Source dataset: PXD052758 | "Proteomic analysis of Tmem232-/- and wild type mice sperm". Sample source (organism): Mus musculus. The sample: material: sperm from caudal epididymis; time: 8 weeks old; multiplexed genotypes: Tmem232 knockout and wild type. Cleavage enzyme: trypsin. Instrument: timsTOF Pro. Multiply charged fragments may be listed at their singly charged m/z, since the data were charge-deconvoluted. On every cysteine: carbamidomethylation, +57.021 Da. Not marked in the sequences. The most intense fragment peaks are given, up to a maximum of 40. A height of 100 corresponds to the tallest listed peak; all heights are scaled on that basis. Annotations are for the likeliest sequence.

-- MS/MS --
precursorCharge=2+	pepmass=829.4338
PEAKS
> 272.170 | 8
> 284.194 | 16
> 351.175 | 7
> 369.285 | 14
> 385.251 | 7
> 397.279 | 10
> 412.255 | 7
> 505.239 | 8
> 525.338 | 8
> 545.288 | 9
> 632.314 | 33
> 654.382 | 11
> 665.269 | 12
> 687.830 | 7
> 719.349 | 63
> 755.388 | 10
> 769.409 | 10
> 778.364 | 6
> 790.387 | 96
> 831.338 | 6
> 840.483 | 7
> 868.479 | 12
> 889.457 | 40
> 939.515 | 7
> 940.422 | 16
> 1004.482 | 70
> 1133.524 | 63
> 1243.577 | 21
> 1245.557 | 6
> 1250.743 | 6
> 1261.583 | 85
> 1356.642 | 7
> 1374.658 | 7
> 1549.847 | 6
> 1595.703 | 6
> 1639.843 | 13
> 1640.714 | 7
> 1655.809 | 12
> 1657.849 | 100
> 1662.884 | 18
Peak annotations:
1657.85: prec
790.39: y7
1261.58: y11
1004.48: y9
719.35: y6
1133.52: y10
889.46: y8
632.31: y5
1243.58: y11-H2O
284.19: b3
369.29: a4
868.48: b8
654.38: b6
769.41: b7
397.28: b4
545.29: y4
272.17: y2
525.34: b5
687.83: y12²⁺
412.26: int. GLIQ
840.48: a8
385.25: y3
1374.66: y12
939.52: b9
1356.64: y12-H2O
Possible sequences: {"LGLIQEDVASSCIPR": "99%"}
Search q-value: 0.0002